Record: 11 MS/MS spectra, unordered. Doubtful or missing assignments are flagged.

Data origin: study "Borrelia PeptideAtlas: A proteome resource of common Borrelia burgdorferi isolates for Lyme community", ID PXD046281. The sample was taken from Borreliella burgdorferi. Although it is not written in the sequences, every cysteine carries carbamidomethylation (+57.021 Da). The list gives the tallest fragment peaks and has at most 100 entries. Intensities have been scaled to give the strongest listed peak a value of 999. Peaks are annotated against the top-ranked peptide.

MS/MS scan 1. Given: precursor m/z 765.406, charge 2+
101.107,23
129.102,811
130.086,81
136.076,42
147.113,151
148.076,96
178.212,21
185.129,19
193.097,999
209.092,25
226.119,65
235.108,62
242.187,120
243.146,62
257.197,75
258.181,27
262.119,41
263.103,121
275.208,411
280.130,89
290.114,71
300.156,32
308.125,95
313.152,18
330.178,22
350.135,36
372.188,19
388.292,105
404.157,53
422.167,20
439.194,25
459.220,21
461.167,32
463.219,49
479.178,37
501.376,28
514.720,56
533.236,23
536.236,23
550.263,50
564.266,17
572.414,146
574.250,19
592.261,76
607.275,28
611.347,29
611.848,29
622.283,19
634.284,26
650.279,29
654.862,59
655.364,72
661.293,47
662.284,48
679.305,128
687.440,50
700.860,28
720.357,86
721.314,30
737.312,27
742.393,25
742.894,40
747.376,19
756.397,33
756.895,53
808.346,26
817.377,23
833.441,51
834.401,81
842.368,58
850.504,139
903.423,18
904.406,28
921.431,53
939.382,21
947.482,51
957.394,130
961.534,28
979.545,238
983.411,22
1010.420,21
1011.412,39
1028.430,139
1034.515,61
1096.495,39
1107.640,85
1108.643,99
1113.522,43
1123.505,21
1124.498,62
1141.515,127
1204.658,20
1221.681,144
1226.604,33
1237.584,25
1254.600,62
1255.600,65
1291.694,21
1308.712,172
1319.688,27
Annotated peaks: y1+ +K at 147.113, y2+ +K at 275.208, y3+ +I at 388.292, y4+ +L at 501.376, y5+ +A at 572.414, y6+ +N[Deamidated] at 687.440, b11+ at 1255.600, y1-H2O+ at 129.102, y1-NH3+ at 130.086, y2-H2O+ at 257.197, y2-NH3+ at 258.181, precursor-H2O++ at 756.397, precursor-NH3++ at 756.895, K immonium at 101.107
Best match: [Acetyl]-LSNEEVEN[Deamidated]ALIKK 98%
Mods: acetylation on the N-terminus and deamidation on N8 | Stretches of unproven order: L1-E7

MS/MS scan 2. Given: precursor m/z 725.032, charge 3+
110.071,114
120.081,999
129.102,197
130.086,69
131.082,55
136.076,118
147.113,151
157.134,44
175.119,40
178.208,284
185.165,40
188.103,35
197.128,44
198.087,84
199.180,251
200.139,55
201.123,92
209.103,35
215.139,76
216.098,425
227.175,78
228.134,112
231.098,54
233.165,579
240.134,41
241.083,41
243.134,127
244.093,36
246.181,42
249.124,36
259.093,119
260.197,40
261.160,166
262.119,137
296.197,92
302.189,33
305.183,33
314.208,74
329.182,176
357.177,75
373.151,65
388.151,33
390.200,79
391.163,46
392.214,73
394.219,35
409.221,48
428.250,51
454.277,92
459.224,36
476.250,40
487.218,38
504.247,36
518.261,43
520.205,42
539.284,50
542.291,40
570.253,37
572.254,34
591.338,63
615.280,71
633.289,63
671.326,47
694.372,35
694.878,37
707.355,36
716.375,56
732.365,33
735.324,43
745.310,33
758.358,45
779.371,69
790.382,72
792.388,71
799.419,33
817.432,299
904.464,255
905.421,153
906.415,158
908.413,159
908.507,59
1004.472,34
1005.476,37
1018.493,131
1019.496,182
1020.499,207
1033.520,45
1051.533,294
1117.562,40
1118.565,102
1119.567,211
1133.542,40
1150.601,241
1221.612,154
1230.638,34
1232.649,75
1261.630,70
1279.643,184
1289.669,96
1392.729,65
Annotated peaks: y1+ +K at 147.113, y2+ +V at 246.181, y4+ +HA at 454.277, y5+ +H at 591.338, y7+ +PE at 817.432, y7++ at 409.221, y8+ +S at 904.464, y9+ +F at 1051.533, y10+ +V at 1150.601, y11+ +E at 1279.643, y12+ +L at 1392.729, b2+ +FL at 261.160, b3+ +E at 390.200, y1-H2O+ at 129.102, y1-NH3+ at 130.086, y7-H2O+ at 799.419, y9-H2O+ at 1033.520, y11-H2O+ at 1261.630, b8-H2O+ at 1004.472, a2+ at 233.165, internal-NLE at 357.177, internal-EFN-H2O at 373.151, internal-EFN at 391.163, internal-EFNL at 504.247, internal-EEFN at 520.205, internal-PEHHA at 572.254, internal-PEHHAV at 671.326, H immonium at 110.071, F immonium at 120.081, b8-H2O+ M+1 at 1005.476
Best match: FLEEFNLEVFSPEHHAVK with an M+1 precursor 90%
Mods: none | Stretches of unproven order: F1-L2, E4-N6, P12-E13, H15-A16

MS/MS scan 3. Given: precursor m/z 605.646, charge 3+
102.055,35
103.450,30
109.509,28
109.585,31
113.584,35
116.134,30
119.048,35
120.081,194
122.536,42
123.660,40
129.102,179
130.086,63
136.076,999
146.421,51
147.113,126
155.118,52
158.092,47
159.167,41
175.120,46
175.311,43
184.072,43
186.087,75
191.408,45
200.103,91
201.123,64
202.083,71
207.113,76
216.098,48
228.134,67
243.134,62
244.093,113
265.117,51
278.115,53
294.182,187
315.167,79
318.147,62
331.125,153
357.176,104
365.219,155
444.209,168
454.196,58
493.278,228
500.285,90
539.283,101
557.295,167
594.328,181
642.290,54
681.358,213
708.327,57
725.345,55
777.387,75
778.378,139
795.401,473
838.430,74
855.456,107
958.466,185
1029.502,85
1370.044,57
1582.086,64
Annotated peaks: no ion series assigned
Best match: no peptide assigned

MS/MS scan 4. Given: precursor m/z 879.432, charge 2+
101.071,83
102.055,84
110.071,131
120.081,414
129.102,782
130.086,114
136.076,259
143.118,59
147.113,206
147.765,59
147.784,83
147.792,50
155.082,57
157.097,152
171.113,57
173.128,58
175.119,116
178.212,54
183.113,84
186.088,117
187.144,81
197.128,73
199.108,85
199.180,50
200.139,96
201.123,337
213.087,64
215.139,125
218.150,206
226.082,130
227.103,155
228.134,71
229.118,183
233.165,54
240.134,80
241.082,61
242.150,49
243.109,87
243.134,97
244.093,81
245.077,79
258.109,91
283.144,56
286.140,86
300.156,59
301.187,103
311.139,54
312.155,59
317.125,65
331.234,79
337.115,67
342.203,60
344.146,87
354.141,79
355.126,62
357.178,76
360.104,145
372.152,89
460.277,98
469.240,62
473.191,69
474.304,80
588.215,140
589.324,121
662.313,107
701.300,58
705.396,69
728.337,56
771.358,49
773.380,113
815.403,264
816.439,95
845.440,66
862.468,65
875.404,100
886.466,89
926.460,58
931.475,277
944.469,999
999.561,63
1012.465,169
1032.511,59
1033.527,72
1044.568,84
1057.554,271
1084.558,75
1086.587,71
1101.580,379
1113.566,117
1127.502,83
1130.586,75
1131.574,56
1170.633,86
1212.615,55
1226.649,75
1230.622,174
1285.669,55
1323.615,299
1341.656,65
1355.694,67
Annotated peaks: y1+ +K at 147.113, y2+ +A at 218.150, y3+ +I at 331.234, y4+ +E at 460.277, y5+ +E at 589.324, y7+ +NI at 816.439, y8+ +D at 931.475, y10+ +GI at 1101.580, y11+ +E at 1230.622, y1-H2O+ at 129.102, y1-NH3+ at 130.086, y2-H2O+ at 200.139, y2-NH3+ at 201.123, y10-NH3+ at 1084.558, y11-H2O+ at 1212.615, y12-NH3+ at 1341.656, internal-GID at 286.140, internal-EGI at 300.156, internal-ENQ-H2O at 354.141, internal-NIE at 357.178, internal-ENQ at 372.152, Q immonium at 101.071, E immonium at 102.055
Best match: [Acetyl]-IENQEGIDNIEEIAK with an M+1 precursor 75%; else [Acetyl]-IEN[Deamidated]QEGIDNIEEIAK 15%
Deamidation and a 13C precursor both add about 1 Da.

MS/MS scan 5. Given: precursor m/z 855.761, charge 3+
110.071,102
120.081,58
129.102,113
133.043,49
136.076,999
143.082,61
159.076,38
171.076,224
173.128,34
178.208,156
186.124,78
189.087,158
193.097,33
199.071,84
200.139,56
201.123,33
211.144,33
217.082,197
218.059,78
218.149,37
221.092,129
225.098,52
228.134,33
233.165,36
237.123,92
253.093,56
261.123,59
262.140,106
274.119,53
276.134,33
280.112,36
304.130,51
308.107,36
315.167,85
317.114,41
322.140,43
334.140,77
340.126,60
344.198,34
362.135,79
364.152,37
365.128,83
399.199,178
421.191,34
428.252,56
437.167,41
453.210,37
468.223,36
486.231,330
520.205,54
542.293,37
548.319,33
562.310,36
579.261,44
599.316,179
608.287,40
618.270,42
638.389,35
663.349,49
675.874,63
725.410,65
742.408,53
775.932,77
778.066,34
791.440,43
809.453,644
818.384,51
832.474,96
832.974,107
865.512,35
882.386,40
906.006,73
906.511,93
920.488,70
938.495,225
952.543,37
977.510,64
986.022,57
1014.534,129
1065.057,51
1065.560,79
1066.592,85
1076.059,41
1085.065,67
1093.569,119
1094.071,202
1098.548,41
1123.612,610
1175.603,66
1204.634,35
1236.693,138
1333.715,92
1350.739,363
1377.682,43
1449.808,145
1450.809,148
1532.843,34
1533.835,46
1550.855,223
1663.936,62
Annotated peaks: y2+ +DK at 262.140, y3+ +H at 399.199, y4+ +S at 486.231, y5+ +I at 599.316, y7+ +PI at 809.453, y8+ +E at 938.495, y9+ +K at 1066.592, y10+ +G at 1123.612, y10++ at 562.310, y11+ +I at 1236.693, y12+ +N at 1350.739, y12++ at 675.874, y13+ +V at 1449.808, y13++ at 725.410, y14+ +T at 1550.855, y14++ at 775.932, y15+ +L at 1663.936, y15++ at 832.474, y16++ +F at 906.006, y17++ +C at 986.022, y18++ +G at 1014.534, y19++ +T at 1065.057, y20++ +G at 1093.569, b2+ +N[Deamidated]T at 217.082, b4+ +YG at 437.167, y1-H2O+ at 129.102, y4-H2O+ at 468.223, y7-H2O+ at 791.440, y8-H2O+ at 920.488, y12-NH3+ at 1333.715, y14-H2O+ at 1532.843, y14-NH3+ at 1533.835, y17-NH3++ at 977.510, y20-NH3++ at 1085.065, b2-H2O+ at 199.071, b3-H2O+ at 362.135, b5-H2O+ at 520.205, a2+ at 189.087, internal-GT at 159.076, internal-TV-CO at 173.128, internal-GK at 186.124, internal-YG-CO at 193.097, internal-NI-CO at 200.139, internal-TV at 201.123, internal-PI at 211.144, internal-GC at 218.059, internal-YG at 221.092, internal-SH at 225.098, internal-NI at 228.134, internal-HD at 253.093, internal-CF-CO at 280.112, internal-TYG-H2O at 304.130, internal-CF at 308.107, internal-TVN at 315.167, internal-TYG at 322.140, internal-SHD at 340.126, internal-GCF at 365.128, internal-CFL at 421.191, internal-LTVN at 428.252, internal-ISHD at 453.210, internal-PIISH at 548.319, internal-PIISHD at 663.349, H immonium at 110.071, F immonium at 120.081, C(cam) immonium at 133.043, Y immonium at 136.076, y15++ M+1 at 832.974, y16++ M+1 at 906.511, y19++ M+1 at 1065.560, y20++ M+1 at 1094.071, y13+ M+1 at 1450.809
Best match: N[Deamidated]TYGTGCFLTVNIGKEPIISHDK 99%
Mods: deamidation on N1 | Stretches of unproven order: N1-T2, P17-I18, D22-K23

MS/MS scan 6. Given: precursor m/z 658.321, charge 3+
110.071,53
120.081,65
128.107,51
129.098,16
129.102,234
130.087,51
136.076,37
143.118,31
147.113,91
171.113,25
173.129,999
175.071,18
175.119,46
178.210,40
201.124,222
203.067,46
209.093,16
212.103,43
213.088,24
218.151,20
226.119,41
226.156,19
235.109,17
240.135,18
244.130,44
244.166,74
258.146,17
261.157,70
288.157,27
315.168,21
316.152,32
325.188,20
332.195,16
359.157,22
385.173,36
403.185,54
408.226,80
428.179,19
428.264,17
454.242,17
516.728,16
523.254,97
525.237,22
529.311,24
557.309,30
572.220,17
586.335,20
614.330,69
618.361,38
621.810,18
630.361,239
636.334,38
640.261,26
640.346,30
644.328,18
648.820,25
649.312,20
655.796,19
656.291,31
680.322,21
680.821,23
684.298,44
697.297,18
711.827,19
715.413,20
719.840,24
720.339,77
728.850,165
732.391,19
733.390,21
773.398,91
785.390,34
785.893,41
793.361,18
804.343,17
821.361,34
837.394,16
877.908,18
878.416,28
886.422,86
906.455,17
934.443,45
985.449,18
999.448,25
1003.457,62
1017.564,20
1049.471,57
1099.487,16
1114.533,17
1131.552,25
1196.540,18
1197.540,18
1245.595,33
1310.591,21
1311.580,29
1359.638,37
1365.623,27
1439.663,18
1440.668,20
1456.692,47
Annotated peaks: y1+ +K at 147.113, y2+ +N at 261.157, y3+ +F at 408.226, y4+ +D at 523.254, y5+ +I at 636.334, y6+ +H at 773.398, y8+ +DN[Deamidated] at 1003.457, y9+ +K at 1131.552, y10+ +N at 1245.595, y11+ +N at 1359.638, y11++ at 680.322, y12+ +P at 1456.692, y12++ at 728.850, y13++ +L at 785.390, y15++ +SD at 886.422, b2+ +SI at 201.124, b3+ +S at 288.157, b4+ +D at 403.185, y1-H2O+ at 129.102, y1-NH3+ at 130.087, y2-NH3+ at 244.130, y8-H2O+ at 985.449, y9-NH3+ at 1114.533, y12-NH3+ at 1439.663, y12-H2O++ at 719.840, y12-NH3++ at 720.339, y15-NH3++ at 877.908, y16-NH3++ at 934.443, b4-H2O+ at 385.173, a2+ at 173.129, internal-SD-CO at 175.071, internal-SD at 203.067, internal-PN at 212.103, internal-ISD at 316.152, internal-LPN at 325.188, internal-KDN[Deamidated] at 359.157, internal-PNNK at 454.242, internal-PNNKDN[Deamidated] at 684.298, H immonium at 110.071, F immonium at 120.081, y11++ M+1 at 680.821, y13++ M+1 at 785.893, y15-NH3++ M+1 at 878.416, y12-NH3+ M+1 at 1440.668
Best match: SISDLPNNKDN[Deamidated]HIDFNK with an M+1 precursor 98%
Mods: deamidation on N11 | Stretches of unproven order: S1-I2, D10-N11

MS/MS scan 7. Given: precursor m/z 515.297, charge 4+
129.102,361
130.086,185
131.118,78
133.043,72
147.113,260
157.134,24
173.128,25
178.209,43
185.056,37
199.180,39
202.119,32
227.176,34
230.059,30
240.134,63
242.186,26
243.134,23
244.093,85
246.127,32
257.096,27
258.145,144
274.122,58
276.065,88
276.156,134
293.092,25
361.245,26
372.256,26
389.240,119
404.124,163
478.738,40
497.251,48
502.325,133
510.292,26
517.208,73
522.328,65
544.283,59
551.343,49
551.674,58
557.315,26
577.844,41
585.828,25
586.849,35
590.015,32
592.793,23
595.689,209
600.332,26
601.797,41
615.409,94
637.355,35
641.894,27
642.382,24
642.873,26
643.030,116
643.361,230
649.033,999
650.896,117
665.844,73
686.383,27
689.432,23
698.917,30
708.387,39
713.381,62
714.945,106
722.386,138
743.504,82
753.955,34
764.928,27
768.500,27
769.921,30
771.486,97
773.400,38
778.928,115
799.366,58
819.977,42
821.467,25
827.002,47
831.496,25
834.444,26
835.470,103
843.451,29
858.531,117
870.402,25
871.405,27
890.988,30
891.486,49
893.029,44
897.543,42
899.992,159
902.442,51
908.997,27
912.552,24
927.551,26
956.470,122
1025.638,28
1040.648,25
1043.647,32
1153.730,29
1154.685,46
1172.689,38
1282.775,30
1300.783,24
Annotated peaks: no ion series assigned
Best match: unknown

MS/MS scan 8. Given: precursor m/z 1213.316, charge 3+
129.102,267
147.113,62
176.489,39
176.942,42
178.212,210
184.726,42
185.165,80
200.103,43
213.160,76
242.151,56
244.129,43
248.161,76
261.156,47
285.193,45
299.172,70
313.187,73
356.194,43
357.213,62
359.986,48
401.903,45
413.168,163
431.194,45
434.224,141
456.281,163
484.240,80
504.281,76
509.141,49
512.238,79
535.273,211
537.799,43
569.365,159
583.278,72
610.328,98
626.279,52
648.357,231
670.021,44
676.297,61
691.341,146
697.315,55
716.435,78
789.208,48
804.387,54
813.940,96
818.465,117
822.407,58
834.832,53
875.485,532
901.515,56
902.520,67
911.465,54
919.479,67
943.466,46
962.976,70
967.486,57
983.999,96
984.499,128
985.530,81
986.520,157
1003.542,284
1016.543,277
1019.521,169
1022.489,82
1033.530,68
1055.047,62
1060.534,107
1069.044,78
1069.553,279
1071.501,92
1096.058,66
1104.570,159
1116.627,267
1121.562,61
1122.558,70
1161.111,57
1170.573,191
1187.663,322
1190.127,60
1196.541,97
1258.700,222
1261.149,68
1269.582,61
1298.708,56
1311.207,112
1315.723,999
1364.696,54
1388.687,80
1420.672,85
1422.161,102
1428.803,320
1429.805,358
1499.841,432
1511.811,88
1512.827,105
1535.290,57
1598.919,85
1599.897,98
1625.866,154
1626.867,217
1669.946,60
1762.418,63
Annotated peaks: no ion series assigned
Best match: no confident match

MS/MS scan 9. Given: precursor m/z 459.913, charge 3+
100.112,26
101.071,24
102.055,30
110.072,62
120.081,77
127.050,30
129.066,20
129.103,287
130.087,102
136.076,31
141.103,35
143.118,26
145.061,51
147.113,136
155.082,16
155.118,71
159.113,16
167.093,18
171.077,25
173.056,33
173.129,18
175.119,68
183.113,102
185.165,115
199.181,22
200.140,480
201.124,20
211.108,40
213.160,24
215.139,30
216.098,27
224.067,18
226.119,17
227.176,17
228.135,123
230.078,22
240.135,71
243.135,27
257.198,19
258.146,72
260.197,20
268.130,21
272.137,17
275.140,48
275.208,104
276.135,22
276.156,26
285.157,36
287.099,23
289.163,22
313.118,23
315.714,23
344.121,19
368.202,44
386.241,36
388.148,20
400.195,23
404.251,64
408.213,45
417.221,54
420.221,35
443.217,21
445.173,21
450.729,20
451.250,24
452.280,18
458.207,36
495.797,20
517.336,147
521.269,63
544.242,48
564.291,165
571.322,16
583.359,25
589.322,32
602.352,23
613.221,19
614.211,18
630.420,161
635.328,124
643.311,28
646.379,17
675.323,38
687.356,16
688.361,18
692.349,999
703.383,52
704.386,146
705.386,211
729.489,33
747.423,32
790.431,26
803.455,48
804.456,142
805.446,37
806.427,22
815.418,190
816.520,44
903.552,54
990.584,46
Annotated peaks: y1+ +K at 147.113, y2+ +K at 275.208, y3+ +E at 404.251, y4+ +L at 517.336, y5+ +I at 630.420, y5++ at 315.714, y6+ +V at 729.489, y7+ +S at 816.520, y8+ +S at 903.552, y8++ at 452.280, y9+ +S at 990.584, y9++ at 495.797, b2+ +N[Deamidated]G at 173.056, b3+ +N at 287.099, b4+ +T at 388.148, y1-H2O+ at 129.103, y1-NH3+ at 130.087, y2-H2O+ at 257.198, y3-H2O+ at 386.241, a2+ at 145.061, E immonium at 102.055
Best match: N[Deamidated]GNTSSSVILEKK 95%
Mods: deamidation on N1 | Stretches of unproven order: N1-G2

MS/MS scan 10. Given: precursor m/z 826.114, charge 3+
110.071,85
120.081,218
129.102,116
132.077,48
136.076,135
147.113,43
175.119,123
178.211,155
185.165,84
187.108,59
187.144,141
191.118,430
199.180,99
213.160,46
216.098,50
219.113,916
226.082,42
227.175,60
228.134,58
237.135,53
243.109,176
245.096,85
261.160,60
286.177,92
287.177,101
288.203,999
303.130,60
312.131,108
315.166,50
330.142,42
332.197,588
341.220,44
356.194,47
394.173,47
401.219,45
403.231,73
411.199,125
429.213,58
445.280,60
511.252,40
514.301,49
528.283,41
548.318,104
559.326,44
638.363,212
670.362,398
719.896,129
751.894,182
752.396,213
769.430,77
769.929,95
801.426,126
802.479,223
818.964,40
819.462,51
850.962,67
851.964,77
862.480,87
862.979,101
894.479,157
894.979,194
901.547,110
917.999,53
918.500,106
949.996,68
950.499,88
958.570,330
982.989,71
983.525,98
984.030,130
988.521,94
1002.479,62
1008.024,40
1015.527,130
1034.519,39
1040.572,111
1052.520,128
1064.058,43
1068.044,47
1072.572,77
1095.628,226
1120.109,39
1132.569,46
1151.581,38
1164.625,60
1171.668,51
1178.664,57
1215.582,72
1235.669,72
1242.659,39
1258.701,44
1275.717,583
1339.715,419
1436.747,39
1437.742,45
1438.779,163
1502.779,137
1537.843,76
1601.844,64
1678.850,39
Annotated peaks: no ion series assigned
Best match: unassigned

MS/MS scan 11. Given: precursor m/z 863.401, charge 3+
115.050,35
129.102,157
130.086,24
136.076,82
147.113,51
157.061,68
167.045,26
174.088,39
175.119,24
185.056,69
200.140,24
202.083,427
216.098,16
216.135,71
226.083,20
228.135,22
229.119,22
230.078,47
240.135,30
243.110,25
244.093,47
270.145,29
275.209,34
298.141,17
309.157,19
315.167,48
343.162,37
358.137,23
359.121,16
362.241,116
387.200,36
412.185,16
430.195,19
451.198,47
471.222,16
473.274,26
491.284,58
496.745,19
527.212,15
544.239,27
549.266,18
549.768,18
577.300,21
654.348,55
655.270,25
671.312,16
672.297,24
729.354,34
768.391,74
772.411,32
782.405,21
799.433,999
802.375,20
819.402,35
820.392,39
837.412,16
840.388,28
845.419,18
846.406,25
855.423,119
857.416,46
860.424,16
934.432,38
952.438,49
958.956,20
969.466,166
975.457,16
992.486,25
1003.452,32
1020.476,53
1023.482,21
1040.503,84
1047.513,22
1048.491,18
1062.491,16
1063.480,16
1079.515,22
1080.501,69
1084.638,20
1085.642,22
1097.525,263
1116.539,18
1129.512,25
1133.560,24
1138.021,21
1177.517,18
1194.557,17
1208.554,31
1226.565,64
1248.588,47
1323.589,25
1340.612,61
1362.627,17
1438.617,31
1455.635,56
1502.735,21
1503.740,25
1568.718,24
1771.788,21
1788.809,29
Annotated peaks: y1+ +K at 147.113, y2+ +K at 275.209, y3+ +S at 362.241, y4+ +E at 491.284, y5+ +Y at 654.348, y6+ +N at 768.391, y7+ +S at 855.423, y8+ +N at 969.466, y9+ +A at 1040.503, y10+ +G at 1097.525, y10++ at 549.266, y11+ +E at 1226.565, y12+ +N at 1340.612, y13+ +D at 1455.635, y14+ +L at 1568.718, y16+ +GY at 1788.809, y17++ +K at 958.956, b2+ +SN at 202.083, b3+ +L at 315.167, b4+ +N[Deamidated] at 430.195, b5+ +N at 544.239, b6+ +Q at 672.297, b8+ +KG at 857.416, b9+ +Y at 1020.476, b10+ +L at 1133.560, b11+ +D at 1248.588, b12+ +N at 1362.627, y1-H2O+ at 129.102, y1-NH3+ at 130.086, y4-H2O+ at 473.274, y7-H2O+ at 837.412, y8-NH3+ at 952.438, y9-NH3+ at 1023.482, y10-H2O+ at 1079.515, y10-NH3+ at 1080.501, y11-H2O+ at 1208.554, y12-NH3+ at 1323.589, y13-NH3+ at 1438.617, y16-NH3+ at 1771.788, b2-NH3+ at 185.056, b3-NH3+ at 298.141, b4-H2O+ at 412.185, b5-NH3+ at 527.212, b6-NH3+ at 655.270, b8-NH3+ at 840.388, b9-NH3+ at 1003.452, b10-NH3+ at 1116.539, a2+ at 174.088, a9+ at 992.486, internal-NL-CO at 200.140, internal-NE-CO at 216.098, internal-SK at 216.135, internal-NE-H2O at 226.083, internal-NL at 228.135, internal-LN[Deamidated] at 229.119, internal-N[Deamidated]N at 230.078, internal-NQ at 243.110, internal-NE at 244.093, internal-NLN[Deamidated] at 343.162, internal-N[Deamidated]NQ at 358.137, internal-DNE at 359.121, internal-LN[Deamidated]NQ at 471.222, Y immonium at 136.076, y10++ M+1 at 549.768
Best match: SNLN[Deamidated]NQKGYLDNEGANSNYESKK 80%; else SNLNN[Deamidated]QKGYLDNEGANSNYESKK 20%
The doubt is over which residue is modified.